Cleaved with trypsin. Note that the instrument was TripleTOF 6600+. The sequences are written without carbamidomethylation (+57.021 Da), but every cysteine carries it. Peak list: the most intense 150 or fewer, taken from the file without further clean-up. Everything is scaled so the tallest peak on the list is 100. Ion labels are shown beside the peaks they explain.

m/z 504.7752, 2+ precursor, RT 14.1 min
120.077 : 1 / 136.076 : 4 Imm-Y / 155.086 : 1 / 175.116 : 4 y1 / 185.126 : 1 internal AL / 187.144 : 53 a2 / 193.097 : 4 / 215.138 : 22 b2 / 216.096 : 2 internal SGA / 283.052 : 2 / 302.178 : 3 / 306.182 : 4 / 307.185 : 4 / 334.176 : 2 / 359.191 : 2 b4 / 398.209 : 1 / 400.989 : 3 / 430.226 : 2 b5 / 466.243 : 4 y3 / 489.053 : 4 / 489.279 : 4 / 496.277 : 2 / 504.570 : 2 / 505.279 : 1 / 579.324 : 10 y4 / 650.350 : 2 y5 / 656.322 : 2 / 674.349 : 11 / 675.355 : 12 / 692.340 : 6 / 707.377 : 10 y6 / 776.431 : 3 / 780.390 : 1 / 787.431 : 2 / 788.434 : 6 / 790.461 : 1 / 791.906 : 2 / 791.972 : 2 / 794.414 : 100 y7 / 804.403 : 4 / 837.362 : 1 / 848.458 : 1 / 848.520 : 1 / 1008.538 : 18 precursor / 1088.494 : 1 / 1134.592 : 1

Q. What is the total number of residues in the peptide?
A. The peptide has 9 residues.

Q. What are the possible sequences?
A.
1) TISGALQYR (0.99)

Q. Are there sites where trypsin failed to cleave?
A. The peptide contains none.

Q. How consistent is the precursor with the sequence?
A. Calculation gives m/z 504.7773, hence an error of -4.1 ppm.

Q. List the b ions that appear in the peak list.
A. b2, b4 and b5.

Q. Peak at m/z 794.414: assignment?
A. What appears at m/z 794.414 is y7, namely the last 7 residues (SGALQYR), charge 1+.